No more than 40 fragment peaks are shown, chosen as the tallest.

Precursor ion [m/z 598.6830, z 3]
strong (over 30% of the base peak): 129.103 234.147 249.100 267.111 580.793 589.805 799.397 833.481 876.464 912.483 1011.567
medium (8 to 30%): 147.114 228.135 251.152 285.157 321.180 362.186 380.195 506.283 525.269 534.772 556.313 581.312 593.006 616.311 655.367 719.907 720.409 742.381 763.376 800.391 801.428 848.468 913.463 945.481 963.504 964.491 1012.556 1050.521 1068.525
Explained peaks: y_1-H2O (129.103); y_1 (147.114); y_9^2+ (506.283); b_5 (556.313); precursor-NH3^3+ (593.006); y_13^2+ (719.907); y_13^2+ M+1 (720.409); y_7 (801.428); y_15^2+ (833.481); y_9 (1011.567)
Top hit: KNLAEVKPLSENRPAK (probable)
Elemental formula: C78H136N24O24; Calculated monoisotopic mass: 1793.0159 Da; Error: +6.3 ppm; Share of listed intensity explained: 27%; Backbone bonds with an ion: 6 of 15; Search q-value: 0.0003; Source protein: Trigger factor (tig, A0A4P6HLQ3); Protein positions: 146-161; Precursor neutral mass: 1793.027 Da; Residues the ladder does not order: N2-L3, A4-E5, V6-K7, P8-L9, S10-A15
Another precursor seems to contribute: KTRDDFLSSK (2+), giving y_2 (234.147); y_3 (321.180); b_5 (616.311); b_6 (763.376); b_7 (876.464)

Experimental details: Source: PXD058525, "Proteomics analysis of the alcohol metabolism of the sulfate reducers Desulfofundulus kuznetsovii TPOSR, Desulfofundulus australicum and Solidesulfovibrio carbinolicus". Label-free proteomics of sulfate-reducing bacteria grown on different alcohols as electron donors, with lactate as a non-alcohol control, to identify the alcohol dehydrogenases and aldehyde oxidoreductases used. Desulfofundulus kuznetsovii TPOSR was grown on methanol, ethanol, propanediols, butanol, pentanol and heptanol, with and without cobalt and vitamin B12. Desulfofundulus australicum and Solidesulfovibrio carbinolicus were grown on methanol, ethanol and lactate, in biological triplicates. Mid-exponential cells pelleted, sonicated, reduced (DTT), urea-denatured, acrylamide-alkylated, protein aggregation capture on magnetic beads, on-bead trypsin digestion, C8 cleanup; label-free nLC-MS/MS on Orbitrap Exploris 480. The sample: material: cells; genotype: wild type; treatment: electron donor: ethanol; dose: 20 mM; medium: sulfate basal medium with cobalt and vitamin B12; time: mid-exponential phase. The peptides come from proteins digested with trypsin. Fragmentation by HCD; spectra measured on Orbitrap Exploris 480.